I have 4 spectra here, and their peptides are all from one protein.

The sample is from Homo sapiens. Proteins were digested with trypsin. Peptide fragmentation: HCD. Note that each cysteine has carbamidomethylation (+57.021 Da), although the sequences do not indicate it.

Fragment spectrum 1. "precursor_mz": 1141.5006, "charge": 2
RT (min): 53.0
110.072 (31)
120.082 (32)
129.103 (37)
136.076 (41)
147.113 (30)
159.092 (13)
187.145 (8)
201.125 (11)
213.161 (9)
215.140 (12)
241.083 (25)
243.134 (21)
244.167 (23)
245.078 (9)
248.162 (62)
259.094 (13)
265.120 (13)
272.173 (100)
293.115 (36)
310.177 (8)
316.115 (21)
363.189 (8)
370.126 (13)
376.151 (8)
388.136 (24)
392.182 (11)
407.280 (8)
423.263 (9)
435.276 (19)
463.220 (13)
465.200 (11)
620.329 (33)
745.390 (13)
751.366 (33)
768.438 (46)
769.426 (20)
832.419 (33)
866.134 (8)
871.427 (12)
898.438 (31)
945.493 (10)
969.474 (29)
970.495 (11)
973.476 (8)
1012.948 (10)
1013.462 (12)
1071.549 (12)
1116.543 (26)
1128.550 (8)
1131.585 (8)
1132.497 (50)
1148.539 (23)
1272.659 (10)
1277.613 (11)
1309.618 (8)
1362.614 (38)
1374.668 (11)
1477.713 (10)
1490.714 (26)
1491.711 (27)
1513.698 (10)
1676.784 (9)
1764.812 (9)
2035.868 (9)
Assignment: EEEMSWKDMFAFMGSLDTK (almost certain, 99%)
Matched peaks: [(147.11, "y1"), (248.16, "y2"), (363.19, "y3"), (620.33, "y6"), (751.37, "y7"), (898.44, "y8"), (969.47, "y9"), (1116.54, "y10"), (1362.61, "y12"), (1490.71, "y13"), (1676.78, "y14"), (259.09, "b2"), (388.14, "b3"), (129.10, "y1-H2O"), (241.08, "b2-H2O"), (370.13, "b3-H2O"), (1132.50, "parent-H2O^2"), (120.08, "immonium F"), (159.09, "immonium W"), (1491.71, "y13 13C")]

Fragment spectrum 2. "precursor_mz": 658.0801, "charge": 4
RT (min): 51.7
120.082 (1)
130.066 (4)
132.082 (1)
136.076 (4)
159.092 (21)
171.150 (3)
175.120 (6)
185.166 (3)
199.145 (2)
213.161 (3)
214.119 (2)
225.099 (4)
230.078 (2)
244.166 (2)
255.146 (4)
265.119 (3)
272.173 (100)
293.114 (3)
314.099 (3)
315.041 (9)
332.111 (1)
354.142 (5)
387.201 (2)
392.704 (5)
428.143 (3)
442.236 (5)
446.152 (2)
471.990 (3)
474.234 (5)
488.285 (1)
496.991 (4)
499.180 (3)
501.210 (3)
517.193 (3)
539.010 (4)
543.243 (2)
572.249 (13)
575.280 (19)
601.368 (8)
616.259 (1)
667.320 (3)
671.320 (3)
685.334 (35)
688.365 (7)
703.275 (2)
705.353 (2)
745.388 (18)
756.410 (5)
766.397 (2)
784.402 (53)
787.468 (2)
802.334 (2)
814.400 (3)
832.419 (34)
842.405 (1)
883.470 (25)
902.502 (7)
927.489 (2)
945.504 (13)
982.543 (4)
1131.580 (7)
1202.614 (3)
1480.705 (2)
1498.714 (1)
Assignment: SHEFALVVVNDDTAWLSGLTSDPR (almost certain, 99%)
Matched peaks: [(175.12, "y1"), (272.17, "y2"), (387.20, "y3"), (474.23, "y4"), (575.28, "y5"), (688.37, "y6"), (745.39, "y7"), (832.42, "y8"), (945.50, "y9"), (1131.58, "y10"), (1202.61, "y11"), (225.10, "b2"), (354.14, "b3"), (501.21, "b4"), (572.25, "b5"), (685.33, "b6"), (784.40, "b7"), (392.70, "b7^2"), (883.47, "b8"), (442.24, "b8^2"), (982.54, "b9"), (1498.71, "b14"), (255.15, "y2-NH3"), (927.49, "y9-H2O"), (667.32, "b6-H2O"), (766.40, "b7-H2O"), (1480.71, "b14-H2O"), (756.41, "a7"), (171.15, "int. VV-CO"), (185.17, "int. LV-CO"), (199.15, "int. VV"), (213.16, "int. LV"), (214.12, "int. VN"), (230.08, "int. ND"), (314.10, "int. DDT-H2O"), (332.11, "int. DDT"), (446.15, "int. NDDT"), (120.08, "immonium F"), (159.09, "immonium W")]

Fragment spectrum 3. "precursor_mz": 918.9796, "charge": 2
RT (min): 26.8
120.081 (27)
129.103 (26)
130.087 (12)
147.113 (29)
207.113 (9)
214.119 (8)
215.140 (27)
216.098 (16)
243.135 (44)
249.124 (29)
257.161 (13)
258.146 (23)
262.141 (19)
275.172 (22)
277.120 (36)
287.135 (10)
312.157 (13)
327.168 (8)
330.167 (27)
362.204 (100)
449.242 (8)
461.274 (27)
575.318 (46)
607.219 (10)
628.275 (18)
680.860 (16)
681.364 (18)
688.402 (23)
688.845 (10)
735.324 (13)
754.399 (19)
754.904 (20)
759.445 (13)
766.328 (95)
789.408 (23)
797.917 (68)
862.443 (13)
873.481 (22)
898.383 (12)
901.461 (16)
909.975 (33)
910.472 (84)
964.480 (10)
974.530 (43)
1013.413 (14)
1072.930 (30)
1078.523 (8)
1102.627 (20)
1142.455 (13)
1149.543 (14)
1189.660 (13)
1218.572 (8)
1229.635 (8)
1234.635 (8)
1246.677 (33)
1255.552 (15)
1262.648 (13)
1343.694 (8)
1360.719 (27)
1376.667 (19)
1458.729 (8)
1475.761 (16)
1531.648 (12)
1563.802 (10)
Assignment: LESFNGSKTNALNVSQK (almost certain, 99%)
Matched peaks: [(147.11, "y1"), (275.17, "y2"), (362.20, "y3"), (461.27, "y4"), (575.32, "y5"), (688.40, "y6"), (759.45, "y7"), (873.48, "y8"), (974.53, "y9"), (1102.63, "y10"), (1189.66, "y11"), (1246.68, "y12"), (1360.72, "y13"), (680.86, "y13^2"), (754.40, "y14^2"), (797.92, "y15^2"), (862.44, "y16^2"), (243.14, "b2"), (330.17, "b3"), (735.32, "b7"), (964.48, "b9"), (1078.52, "b10"), (1262.65, "b12"), (688.85, "b13^2"), (1475.76, "b14"), (129.10, "y1-H2O"), (130.09, "y1-NH3"), (257.16, "y2-H2O"), (258.15, "y2-NH3"), (1343.69, "y13-NH3"), (789.41, "y15-NH3^2"), (312.16, "b3-H2O"), (1458.73, "b14-NH3"), (215.14, "a2"), (909.98, "parent-H2O^2"), (910.47, "parent-NH3^2"), (214.12, "int. NV"), (216.10, "int. TN"), (287.14, "int. TNA"), (120.08, "immonium F"), (681.36, "y13^2 13C"), (754.90, "y14^2 13C")]

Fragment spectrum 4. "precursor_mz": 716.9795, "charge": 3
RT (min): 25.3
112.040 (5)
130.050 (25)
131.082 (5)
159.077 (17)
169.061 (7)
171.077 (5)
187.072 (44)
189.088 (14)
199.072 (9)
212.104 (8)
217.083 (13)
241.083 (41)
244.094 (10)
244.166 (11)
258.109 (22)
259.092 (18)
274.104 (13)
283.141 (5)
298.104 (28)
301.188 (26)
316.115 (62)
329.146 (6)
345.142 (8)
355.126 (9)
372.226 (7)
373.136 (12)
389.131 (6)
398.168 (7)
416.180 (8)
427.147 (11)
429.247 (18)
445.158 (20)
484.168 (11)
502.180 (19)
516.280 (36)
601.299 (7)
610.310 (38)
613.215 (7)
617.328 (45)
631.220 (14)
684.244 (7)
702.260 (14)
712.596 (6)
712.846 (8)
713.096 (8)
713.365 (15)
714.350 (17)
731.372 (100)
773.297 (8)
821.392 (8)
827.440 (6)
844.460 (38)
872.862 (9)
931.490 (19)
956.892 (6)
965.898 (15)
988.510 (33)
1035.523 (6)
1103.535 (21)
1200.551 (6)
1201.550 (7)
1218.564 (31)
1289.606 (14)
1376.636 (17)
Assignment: [Acetyl]-SEGEGEAASADDGSLNTSGAGPK (almost certain, 99%)
Matched peaks: [(244.17, "y2"), (301.19, "y3"), (372.23, "y4"), (429.25, "y5"), (516.28, "y6"), (617.33, "y7"), (731.37, "y8"), (844.46, "y9"), (931.49, "y10"), (988.51, "y11"), (1103.54, "y12"), (1218.56, "y13"), (1289.61, "y14"), (1376.64, "y15"), (130.05, "b1"), (259.09, "b2"), (316.12, "b3"), (445.16, "b4"), (502.18, "b5"), (631.22, "b6"), (702.26, "b7"), (773.30, "b8"), (713.37, "y8-H2O"), (714.35, "y8-NH3"), (1200.55, "y13-H2O"), (241.08, "b2-H2O"), (298.10, "b3-H2O"), (427.15, "b4-H2O"), (484.17, "b5-H2O"), (613.22, "b6-H2O"), (684.24, "b7-H2O"), (131.08, "int. AS-CO"), (159.08, "int. AS"), (169.06, "int. EG-H2O"), (171.08, "int. TS-H2O"), (187.07, "int. EG"), (189.09, "int. TS"), (244.09, "int. GEG"), (258.11, "int. GEA"), (274.10, "int. SAD"), (283.14, "int. GAGP"), (329.15, "int. GEAA"), (345.14, "int. ASAD"), (373.14, "int. EGEG"), (389.13, "int. SADD"), (1201.55, "y13-H2O 13C")]

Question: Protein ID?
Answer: BRISC and BRCA1-A complex member 1 (BABAM1, Q9NWV8).

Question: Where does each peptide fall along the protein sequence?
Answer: SEGEGEAASADDGSLNTSGAGPK (49-71), LESFNGSKTNALNVSQK (110-126), SHEFALVVVNDDTAWLSGLTSDPR (141-164), EEEMSWKDMFAFMGSLDTK (256-274).

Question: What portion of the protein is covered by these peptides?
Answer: Together they cover 83 out of 329 residues (25%).